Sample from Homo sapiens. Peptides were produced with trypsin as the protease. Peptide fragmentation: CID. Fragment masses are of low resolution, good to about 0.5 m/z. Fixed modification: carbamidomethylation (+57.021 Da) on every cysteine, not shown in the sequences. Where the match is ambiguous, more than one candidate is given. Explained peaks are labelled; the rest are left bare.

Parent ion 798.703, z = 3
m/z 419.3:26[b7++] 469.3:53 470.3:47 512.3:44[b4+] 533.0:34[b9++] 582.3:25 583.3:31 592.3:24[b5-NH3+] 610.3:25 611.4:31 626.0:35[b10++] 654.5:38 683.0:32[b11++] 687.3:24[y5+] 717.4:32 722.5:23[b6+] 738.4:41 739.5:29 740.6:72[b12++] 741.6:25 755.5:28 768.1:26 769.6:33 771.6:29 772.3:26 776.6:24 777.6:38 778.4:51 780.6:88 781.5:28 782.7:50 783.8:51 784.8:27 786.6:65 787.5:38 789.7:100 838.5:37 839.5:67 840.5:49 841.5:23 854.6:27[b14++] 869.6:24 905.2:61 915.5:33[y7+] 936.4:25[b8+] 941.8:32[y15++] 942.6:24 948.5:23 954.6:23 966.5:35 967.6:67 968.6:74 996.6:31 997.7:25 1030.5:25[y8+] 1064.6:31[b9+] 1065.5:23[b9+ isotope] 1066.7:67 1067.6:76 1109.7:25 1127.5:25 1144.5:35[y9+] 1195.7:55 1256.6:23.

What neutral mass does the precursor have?
Subtract 1.00728 from the m/z and multiply the result by 3: 2393.087 Da.

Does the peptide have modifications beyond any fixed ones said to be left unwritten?
Yes, report oxidation on M16.

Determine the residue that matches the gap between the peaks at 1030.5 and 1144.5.
Gap 114.0: asparagine (N), residue mass 114.0.

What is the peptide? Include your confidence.
RAHFPLDVQWNDLDYM(ox)DSR (confidence 99%)

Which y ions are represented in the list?
y5, y7, y8, y9 and y15.

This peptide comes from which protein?
Lysosomal alpha-glucosidase (GAA, P10253), residues 393 to 411.

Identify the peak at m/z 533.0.
At m/z 533.0: b9++, corresponding to the first 9 residues (RAHFPLDVQ), charge 2+.